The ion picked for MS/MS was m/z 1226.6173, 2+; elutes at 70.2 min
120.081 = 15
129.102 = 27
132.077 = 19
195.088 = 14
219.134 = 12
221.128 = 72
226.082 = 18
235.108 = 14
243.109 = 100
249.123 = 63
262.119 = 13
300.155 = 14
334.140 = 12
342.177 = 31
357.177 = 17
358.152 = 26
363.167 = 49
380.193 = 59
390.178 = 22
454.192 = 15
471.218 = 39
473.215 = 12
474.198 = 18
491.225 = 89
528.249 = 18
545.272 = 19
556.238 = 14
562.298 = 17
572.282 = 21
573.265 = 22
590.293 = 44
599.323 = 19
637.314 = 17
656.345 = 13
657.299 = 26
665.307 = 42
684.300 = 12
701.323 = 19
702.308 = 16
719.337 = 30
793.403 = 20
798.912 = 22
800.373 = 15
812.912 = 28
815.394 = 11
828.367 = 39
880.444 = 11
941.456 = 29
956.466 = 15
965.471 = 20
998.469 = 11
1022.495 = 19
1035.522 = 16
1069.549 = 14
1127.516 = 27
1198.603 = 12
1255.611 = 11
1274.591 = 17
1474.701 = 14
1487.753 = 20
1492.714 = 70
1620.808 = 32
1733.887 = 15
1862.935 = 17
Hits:
1. TFNQVEIKPEMIGHYLGEFSI, 99%
PTMs: none
Chemical formula: C113H170N26O33S
Intensity explained: 68%
Cleavages seen: 11 of 20
Source protein: Small ribosomal subunit protein uS19 (RPS15, P62841)
Position in protein: 101-121
Protein's organism: Homo sapiens
Measured neutral mass: 2451.220 Da
Stretches of unproven order: T1-F2, P9-I12, Y15-F19, S20-I21
Peak assignments: y_2+ at 219.134, y_8+ at 965.471, y_9+ at 1022.495, y_13+ at 1492.714, y_14+ at 1620.808, y_15+ at 1733.887, y_16+ at 1862.935, b_2+ at 249.123, b_3+ at 363.167, b_4+ at 491.225, b_5+ at 590.293, b_6+ at 719.337, b_13+ at 1487.753, b_14++ at 812.912, y_13-H2O+ at 1474.701, b_4-H2O+ at 473.215, b_4-NH3+ at 474.198, b_5-H2O+ at 572.282, b_5-NH3+ at 573.265, b_6-H2O+ at 701.323, b_6-NH3+ at 702.308, b_7-NH3+ at 815.394, a_2+ at 221.128, a_5+ at 562.298, int GH at 195.088, int FS at 235.108, int NQ at 243.109, int FN at 262.119, int LGE at 300.155, int GEF at 334.140, int NQV at 342.177, int QVE at 357.177, int GHY at 358.152, int FNQ at 390.178, int NQVE at 471.218, int PEMIG at 528.249, int PEMIGH at 665.307, Imm-F at 120.081

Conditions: Sampled organism(s): Homo sapiens. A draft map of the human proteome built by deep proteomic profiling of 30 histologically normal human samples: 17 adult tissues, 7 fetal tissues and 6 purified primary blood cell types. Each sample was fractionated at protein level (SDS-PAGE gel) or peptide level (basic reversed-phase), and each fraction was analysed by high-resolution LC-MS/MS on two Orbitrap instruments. Recorded for this sample: clinical group: histologically normal; time: adult; material: CD4+ T cells; extract: basic reversed-phase peptide fractionation; method: basic reversed-phase fractionation, LTQ Orbitrap Elite; fraction: 01. Fragmentation | HCD.